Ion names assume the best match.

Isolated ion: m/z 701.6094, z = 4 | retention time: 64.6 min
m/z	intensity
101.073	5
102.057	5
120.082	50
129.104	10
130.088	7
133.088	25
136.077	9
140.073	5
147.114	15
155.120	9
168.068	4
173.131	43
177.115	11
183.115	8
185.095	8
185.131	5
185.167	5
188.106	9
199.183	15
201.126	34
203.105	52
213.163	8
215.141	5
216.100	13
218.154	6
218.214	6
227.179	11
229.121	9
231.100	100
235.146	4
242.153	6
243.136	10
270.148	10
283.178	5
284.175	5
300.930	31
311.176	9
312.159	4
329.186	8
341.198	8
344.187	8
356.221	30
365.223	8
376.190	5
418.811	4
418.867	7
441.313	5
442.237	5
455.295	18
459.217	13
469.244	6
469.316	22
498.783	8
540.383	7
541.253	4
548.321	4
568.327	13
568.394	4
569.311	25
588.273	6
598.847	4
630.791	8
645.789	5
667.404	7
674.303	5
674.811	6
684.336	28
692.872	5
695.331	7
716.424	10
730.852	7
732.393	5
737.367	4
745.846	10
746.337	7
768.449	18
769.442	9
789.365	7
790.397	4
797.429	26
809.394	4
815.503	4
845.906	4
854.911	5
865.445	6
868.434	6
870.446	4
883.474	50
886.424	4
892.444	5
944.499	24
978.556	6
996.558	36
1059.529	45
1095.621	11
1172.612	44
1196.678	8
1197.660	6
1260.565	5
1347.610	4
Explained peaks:
147.114 y1 +K
284.175 y2 +H
341.198 y3 +G
568.327 y5 +VQ
667.404 y6 +V
768.449 y7 +T
883.474 y8 +D
442.237 y8^2
996.558 y9 +L
498.783 y9^2
1095.621 y10 +V
548.321 y10^2
1196.678 y11 +T
598.847 y11^2
868.434 y23^3
201.126 b2 +LS
695.331 b12^2
730.852 b13^2 +A
854.911 b15^2 +FT
129.104 y1-H2O
130.088 y1-NH3
978.556 y9-H2O
865.445 y16-H2O^2
183.115 b2-H2O
270.148 b3-H2O
845.906 b15-H2O^2
173.131 a2
311.176 int. SLQ-H2O
329.186 int. SLQ
101.073 immonium Q
120.082 immonium F
What it could be:
* LSSLQQDHFAFDAFTVLDTVVQGHK (fairly confident)
Mods: none
Elemental formula: C127H191N33O39
Precursor error: +3.8 ppm
Matched intensity: 33%
Bonds covered: 13 of 24

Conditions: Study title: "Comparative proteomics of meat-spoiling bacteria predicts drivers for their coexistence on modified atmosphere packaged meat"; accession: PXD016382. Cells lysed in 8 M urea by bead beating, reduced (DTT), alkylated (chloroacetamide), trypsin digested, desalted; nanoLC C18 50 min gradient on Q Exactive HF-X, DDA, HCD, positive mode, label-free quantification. Recorded for this sample: material: bacterial cells; medium: meat simulation medium; time: exponential growth phase. Protease for the digest: trypsin. Precursors were fragmented using HCD; instrument: Q Exactive HF-X.